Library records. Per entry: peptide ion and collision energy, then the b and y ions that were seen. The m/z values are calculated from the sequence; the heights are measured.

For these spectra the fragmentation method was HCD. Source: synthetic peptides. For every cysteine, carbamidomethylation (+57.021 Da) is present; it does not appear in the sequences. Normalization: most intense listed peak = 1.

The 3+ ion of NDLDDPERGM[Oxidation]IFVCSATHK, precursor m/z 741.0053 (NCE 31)
[147.113,0.06] = y1
[230.077,0.93] = b2
[284.172,0.18] = y2
[343.161,0.38] = b3
[352.163,0.02] = y6²⁺
[385.219,0.12] = y3
[401.697,0.03] = y7²⁺
[456.257,0.05] = y4
[458.188,0.08] = b4
[475.232,0.02] = y8²⁺
[543.289,0.14] = y5
[573.215,0.06] = b5
[580.238,0.12] = b10²⁺
[636.780,0.02] = b11²⁺
[703.319,0.46] = y6
[776.374,0.03] = y13²⁺
[802.388,0.30] = y7
[824.900,1.00] = y14²⁺
[882.414,0.39] = y15²⁺
[939.927,0.67] = y16²⁺
[949.456,0.20] = y8
[996.469,0.32] = y17²⁺
[1053.983,0.03] = y18²⁺
[1062.540,0.03] = y9
[1159.468,0.07] = b10

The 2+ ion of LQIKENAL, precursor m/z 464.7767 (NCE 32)
[132.102,0.63] = y1
[203.139,0.16] = y2
[242.150,1.00] = b2
[317.182,0.04] = y3
[355.234,0.09] = b3
[399.229,0.15] = b7²⁺
[408.235,0.04] = y7²⁺
[446.225,0.05] = y4
[574.320,0.47] = y5
[612.372,0.07] = b5
[687.404,0.94] = y6
[726.414,0.20] = b6
[797.452,0.31] = b7
[815.462,0.14] = y7

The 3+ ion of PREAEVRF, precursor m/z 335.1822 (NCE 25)
[127.584,0.06] = b2²⁺
[166.086,0.12] = y1
[192.106,0.35] = b3²⁺
[227.624,0.31] = b4²⁺
[254.161,0.34] = b2
[292.145,0.17] = b5²⁺
[322.187,0.33] = y2
[383.204,0.28] = b3
[419.730,0.14] = b7²⁺
[421.256,1.00] = y3
[453.743,0.67] = y7²⁺
[454.241,0.73] = b4
[550.298,0.52] = y4
[583.283,0.19] = b5
[621.336,0.10] = y5

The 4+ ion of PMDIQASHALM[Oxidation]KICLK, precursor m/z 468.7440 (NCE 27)
[147.113,0.29] = y1
[229.101,0.28] = b2
[260.197,0.07] = y2
[267.159,0.11] = y4²⁺
[331.207,0.06] = y5²⁺
[344.127,0.35] = b3
[377.212,0.20] = y9³⁺
[404.725,0.06] = y6²⁺
[406.223,0.13] = y10³⁺
[420.228,0.41] = y3
[429.902,0.10] = y11³⁺
[440.703,0.13] = b8²⁺
[447.221,0.05] = b12³⁺
[457.212,0.36] = b4
[461.267,0.07] = y7²⁺
[472.588,0.13] = y12³⁺
[476.221,0.21] = b9²⁺
[484.916,0.08] = b13³⁺
[496.785,0.30] = y8²⁺
[510.283,0.22] = y13³⁺
[532.763,0.16] = b10²⁺
[533.312,0.49] = y4
[538.260,0.06] = b14³⁺
[548.625,0.66] = y14³⁺
[565.315,0.61] = y9²⁺
[575.954,0.06] = b15³⁺
[585.270,0.20] = b5
[592.305,0.79] = y15³⁺
[606.281,0.15] = b11²⁺
[608.831,0.65] = y10²⁺
[644.349,1.00] = y11²⁺
[656.307,0.08] = b6
[661.407,0.16] = y5
[670.328,0.07] = b12²⁺
[708.379,0.61] = y12²⁺
[726.871,0.02] = b13²⁺
[764.921,0.25] = y13²⁺
[808.442,0.07] = y6
[822.434,0.30] = y14²⁺
[921.526,0.05] = y7
[992.563,0.05] = y8
[1064.519,0.02] = b10

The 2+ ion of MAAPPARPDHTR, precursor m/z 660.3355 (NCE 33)
[175.119,0.31] = y1
[203.085,0.14] = b2
[274.122,0.11] = b3
[276.167,0.05] = y2
[413.226,1.00] = y3
[523.778,0.35] = y9²⁺
[559.297,0.10] = y10²⁺
[573.280,0.04] = b11²⁺
[594.815,0.04] = y11²⁺
[625.305,0.11] = y5
[695.366,0.06] = b7
[907.445,0.92] = b9
[949.496,0.04] = y8
[1044.504,0.05] = b10
[1145.552,0.08] = b11

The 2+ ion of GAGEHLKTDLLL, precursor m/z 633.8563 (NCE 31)
[129.066,0.08] = b2
[132.102,0.17] = y1
[186.087,0.07] = b3
[245.186,0.34] = y2
[315.130,0.05] = b4
[452.189,0.13] = b5
[455.225,0.28] = b9²⁺
[476.795,0.08] = y8²⁺
[511.767,1.00] = b10²⁺
[541.316,0.05] = y9²⁺
[565.273,0.28] = b6
[568.309,0.64] = b11²⁺
[569.827,0.06] = y10²⁺
[574.345,0.03] = y5
[605.346,0.02] = y11²⁺
[693.368,0.10] = b7
[702.440,0.08] = y6
[794.416,0.06] = b8
[815.524,0.07] = y7
[909.442,0.22] = b9
[952.583,0.07] = y8
[1022.527,0.50] = b10
[1135.611,0.08] = b11

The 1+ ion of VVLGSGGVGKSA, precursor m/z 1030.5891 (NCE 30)
[199.144,0.35] = b2
[305.182,0.33] = y3
[362.203,0.71] = y4
[461.272,0.42] = y5
[570.325,0.57] = b7
[575.315,0.87] = y7
[662.347,0.38] = y8
[669.393,0.61] = b8
[719.368,1.00] = y9
[832.452,0.78] = y10
[941.541,0.83] = b11

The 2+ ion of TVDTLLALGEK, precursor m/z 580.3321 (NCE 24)
[147.113,0.01] = y1
[201.123,0.47] = b2
[316.150,0.10] = b3
[333.177,0.06] = y3
[417.198,0.05] = b4
[446.261,0.04] = y4
[517.298,0.10] = y5
[530.282,0.03] = b5
[630.382,0.20] = y6
[643.366,0.01] = b6
[714.403,0.01] = b7
[743.466,0.09] = y7
[844.514,0.12] = y8
[959.541,1.00] = y9
[1058.609,0.02] = y10

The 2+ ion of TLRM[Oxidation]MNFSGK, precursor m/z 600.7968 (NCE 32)
[147.113,0.63] = y1
[204.134,1.00] = y2
[215.139,0.13] = b2
[291.166,0.75] = y3
[371.240,0.17] = b3
[382.183,0.10] = b6²⁺
[438.235,0.18] = y4
[455.717,0.10] = b7²⁺
[499.233,0.06] = b8²⁺
[518.276,0.19] = b4
[550.273,0.08] = y9²⁺
[552.278,0.08] = y5
[649.316,0.10] = b5
[683.318,0.10] = y6
[763.359,0.35] = b6
[830.354,0.05] = y7
[910.427,0.29] = b7
[997.459,0.33] = b8
[1054.481,0.28] = b9

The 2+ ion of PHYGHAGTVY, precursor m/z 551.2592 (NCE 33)
[182.081,0.57] = y1
[235.119,1.00] = b2
[281.150,0.22] = y2
[296.635,0.14] = b5²⁺
[332.154,0.12] = b6²⁺
[360.664,0.50] = b7²⁺
[411.188,0.74] = b8²⁺
[460.722,0.16] = b9²⁺
[502.733,0.28] = y9²⁺
[592.263,0.26] = b5
[647.315,0.07] = y6
[663.300,0.17] = b6
[704.336,0.05] = y7
[720.321,0.14] = b7
[821.369,0.33] = b8
[867.400,0.29] = y8
[920.437,0.10] = b9
[1004.458,0.12] = y9

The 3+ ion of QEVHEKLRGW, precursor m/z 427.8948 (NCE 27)
[205.097,0.22] = y1
[258.108,0.04] = b2
[262.119,0.03] = y2
[266.156,0.02] = y4²⁺
[330.203,0.09] = y5²⁺
[394.724,0.20] = y6²⁺
[418.220,0.14] = y3
[463.254,1.00] = y7²⁺
[512.788,0.62] = y8²⁺
[531.304,0.47] = y4
[539.294,0.08] = b9²⁺
[577.309,0.31] = y9²⁺
[623.278,0.02] = b5
[659.399,0.24] = y5
[788.441,0.24] = y6
[925.500,0.02] = y7

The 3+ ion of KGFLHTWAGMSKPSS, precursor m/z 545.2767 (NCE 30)
[106.050,0.20] = y1
[186.124,0.04] = b2
[193.082,0.11] = y2
[290.135,0.91] = y3
[292.171,0.28] = b5²⁺
[342.695,0.27] = b6²⁺
[435.735,0.57] = b7²⁺
[446.276,0.09] = b4
[471.253,0.46] = b8²⁺
[475.724,0.07] = y9²⁺
[499.764,0.23] = b9²⁺
[505.262,0.31] = y5
[565.284,0.07] = b10²⁺
[583.335,0.55] = b5
[594.777,0.11] = y11²⁺
[608.800,0.07] = b11²⁺
[636.302,0.14] = y6
[672.848,0.07] = b12²⁺
[684.383,0.43] = b6
[693.324,1.00] = y7
[724.853,0.07] = y13²⁺
[753.364,0.45] = y14²⁺
[764.361,0.93] = y8
[950.440,0.30] = y9
[1051.488,0.05] = y10
[1129.561,0.08] = b10
[1216.593,0.08] = b11